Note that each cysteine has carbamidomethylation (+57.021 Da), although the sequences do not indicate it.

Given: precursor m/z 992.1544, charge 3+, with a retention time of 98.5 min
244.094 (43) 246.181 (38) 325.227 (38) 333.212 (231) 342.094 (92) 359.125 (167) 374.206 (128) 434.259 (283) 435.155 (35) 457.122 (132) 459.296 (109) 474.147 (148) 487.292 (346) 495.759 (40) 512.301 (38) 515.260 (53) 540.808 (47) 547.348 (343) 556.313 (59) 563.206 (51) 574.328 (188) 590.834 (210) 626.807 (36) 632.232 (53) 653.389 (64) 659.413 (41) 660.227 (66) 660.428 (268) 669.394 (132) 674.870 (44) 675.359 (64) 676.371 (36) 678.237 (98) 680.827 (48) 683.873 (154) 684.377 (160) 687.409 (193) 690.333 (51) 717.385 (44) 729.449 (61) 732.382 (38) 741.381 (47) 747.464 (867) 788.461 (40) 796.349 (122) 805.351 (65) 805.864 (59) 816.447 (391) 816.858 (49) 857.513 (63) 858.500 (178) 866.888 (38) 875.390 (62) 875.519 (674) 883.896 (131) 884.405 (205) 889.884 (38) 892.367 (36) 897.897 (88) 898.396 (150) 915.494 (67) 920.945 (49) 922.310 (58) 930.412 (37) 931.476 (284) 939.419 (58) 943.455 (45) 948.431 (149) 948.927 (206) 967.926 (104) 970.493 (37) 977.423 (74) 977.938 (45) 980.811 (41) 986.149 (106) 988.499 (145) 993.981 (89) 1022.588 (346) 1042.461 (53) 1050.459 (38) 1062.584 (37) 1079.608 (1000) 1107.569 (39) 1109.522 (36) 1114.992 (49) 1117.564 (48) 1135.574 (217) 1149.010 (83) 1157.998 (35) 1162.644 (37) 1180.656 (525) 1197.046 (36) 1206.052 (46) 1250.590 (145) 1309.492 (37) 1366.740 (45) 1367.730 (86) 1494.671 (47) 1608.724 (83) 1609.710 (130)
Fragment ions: -
Leading candidate: no reliable match
Precursor neutral mass: 2973.441 Da

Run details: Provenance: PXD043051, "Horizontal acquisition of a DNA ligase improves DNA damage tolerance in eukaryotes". Derived from Adineta vaga. Digestion: trypsin. Instrument used: timsTOF Pro.